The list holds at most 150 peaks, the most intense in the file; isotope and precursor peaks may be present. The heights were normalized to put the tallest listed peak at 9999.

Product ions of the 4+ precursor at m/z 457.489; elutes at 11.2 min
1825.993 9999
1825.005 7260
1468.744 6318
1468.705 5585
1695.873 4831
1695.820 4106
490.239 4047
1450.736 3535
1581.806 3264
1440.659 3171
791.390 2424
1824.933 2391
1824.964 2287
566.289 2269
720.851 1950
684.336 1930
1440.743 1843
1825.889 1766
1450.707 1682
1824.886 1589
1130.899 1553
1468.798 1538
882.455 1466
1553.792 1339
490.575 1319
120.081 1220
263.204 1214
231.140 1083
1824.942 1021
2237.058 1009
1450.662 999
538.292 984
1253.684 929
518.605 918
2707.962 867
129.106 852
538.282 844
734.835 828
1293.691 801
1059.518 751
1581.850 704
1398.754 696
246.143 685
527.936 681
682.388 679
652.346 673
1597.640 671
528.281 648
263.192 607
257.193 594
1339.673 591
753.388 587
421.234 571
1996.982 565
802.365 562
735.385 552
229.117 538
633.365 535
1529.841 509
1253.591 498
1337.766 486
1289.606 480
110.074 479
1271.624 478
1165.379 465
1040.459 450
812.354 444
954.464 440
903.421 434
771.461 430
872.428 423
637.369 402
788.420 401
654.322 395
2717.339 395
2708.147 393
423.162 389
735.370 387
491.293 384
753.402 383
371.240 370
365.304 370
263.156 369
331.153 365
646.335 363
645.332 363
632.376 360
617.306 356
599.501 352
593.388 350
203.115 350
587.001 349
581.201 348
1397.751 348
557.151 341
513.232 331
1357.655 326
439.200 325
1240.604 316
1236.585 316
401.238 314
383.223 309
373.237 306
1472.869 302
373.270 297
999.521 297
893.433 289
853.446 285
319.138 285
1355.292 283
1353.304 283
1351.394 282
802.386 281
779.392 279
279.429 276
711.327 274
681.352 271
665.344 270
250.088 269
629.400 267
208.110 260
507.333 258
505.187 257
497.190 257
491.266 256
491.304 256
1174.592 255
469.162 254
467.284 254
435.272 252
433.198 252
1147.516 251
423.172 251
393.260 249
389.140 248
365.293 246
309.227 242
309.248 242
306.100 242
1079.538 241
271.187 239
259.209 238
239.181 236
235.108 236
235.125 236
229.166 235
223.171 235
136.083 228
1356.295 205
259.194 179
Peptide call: FPRHTNASARDNTINL, 99%
Chemical formula: C77H123N27O25
Cleavages seen: 9 of 15
Protein match: Actin-related protein 2/3 complex subunit 2 (ARPC2, O15144)
Protein's organism: Homo sapiens
Fragment matches:
immonium H	110.07
immonium F	120.08
y2-NH3	229.12
y2	246.14
a3	373.24
b3-H2O	383.22
b3	401.24
b13 3+	490.24
b13 3+ M+1	490.58
b14 3+	527.94
y14 3+	528.28
b4	538.29
y12 2+	645.33
b12 2+	684.34
b13 2+	734.84
b6-H2O	735.37
b6	753.39
b14 2+	791.39
b8-H2O	893.43
b11-NH3	1236.59
b11	1253.59
y12-H2O	1271.62
y12	1289.61
b13-H2O	1450.71
b13	1468.71
a14	1553.79
b14	1581.81
b15	1695.82

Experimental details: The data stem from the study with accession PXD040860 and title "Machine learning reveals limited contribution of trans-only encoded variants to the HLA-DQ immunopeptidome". The sample was sourced from Homo sapiens. Recorded for this sample: run type: fraction series; strain: IHW09063; material: HLA-homozygous B lymphoblastoid cells; medium: RPMI with 15% fetal bovine serum and sodium pyruvate; extract: HLA-DQ-bound peptides (SPVL3 antibody affinity eluate); fraction: RP-HPLC fraction 19. These peptides were analyzed without prior protease digestion. Instrument for these spectra: TripleTOF 5600.